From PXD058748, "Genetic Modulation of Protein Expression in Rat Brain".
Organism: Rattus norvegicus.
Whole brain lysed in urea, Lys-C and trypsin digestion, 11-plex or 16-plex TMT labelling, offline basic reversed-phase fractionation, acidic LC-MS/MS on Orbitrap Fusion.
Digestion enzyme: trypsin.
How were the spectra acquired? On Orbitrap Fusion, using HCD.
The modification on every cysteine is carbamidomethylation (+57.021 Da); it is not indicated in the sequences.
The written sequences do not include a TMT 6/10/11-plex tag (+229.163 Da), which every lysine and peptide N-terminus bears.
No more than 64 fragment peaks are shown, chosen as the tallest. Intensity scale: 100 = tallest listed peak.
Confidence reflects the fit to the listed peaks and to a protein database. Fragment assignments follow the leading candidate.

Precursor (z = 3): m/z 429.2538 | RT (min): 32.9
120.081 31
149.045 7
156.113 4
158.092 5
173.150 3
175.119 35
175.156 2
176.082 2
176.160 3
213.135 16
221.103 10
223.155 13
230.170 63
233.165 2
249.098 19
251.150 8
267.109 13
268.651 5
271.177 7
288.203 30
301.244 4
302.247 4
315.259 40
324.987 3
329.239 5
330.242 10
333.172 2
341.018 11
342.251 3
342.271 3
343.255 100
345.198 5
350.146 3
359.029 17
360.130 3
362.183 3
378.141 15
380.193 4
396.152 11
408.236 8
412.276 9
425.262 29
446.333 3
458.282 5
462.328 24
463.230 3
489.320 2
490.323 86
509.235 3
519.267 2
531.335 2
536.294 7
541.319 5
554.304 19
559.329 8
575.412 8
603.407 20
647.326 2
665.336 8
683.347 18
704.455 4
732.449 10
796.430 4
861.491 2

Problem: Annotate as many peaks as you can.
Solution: 175.119: y1 +R, 288.203: y2 +I, 425.262: y3 +H, 213.135: y3^2, 554.304: y4 +E, 683.347: y5 +E, 796.430: y6 +L, 343.255: b1 +L, 490.323: b2 +F, 603.407: b3 +L, 732.449: b4 +E, 861.491: b5 +E, 158.092: y1-NH3, 271.177: y2-NH3, 408.236: y3-NH3, 536.294: y4-H2O, 268.651: y4-H2O^2, 665.336: y5-H2O, 333.172: y5-H2O^2, 315.259: a1, 462.328: a2, 575.412: a3, 704.455: a4, 223.155: internal HI-CO, 249.098: internal EH-H2O, 251.150: internal HI, 267.109: internal EH, 362.183: internal EHI-H2O, 378.141: internal EEH-H2O, 380.193: internal EHI, 396.152: internal EEH, 509.235: internal LEEH, 120.081: immonium F, 230.170: cleaved tag

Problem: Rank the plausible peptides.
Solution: LFLEEHIR, 99%

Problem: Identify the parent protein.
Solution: Protein FAM81A (Fam81a, D4A7T8), residues 74 to 81.

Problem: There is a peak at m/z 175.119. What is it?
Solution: Ion: y1. m/z: 175.119. Corresponds to the last residue (R), charge 1+.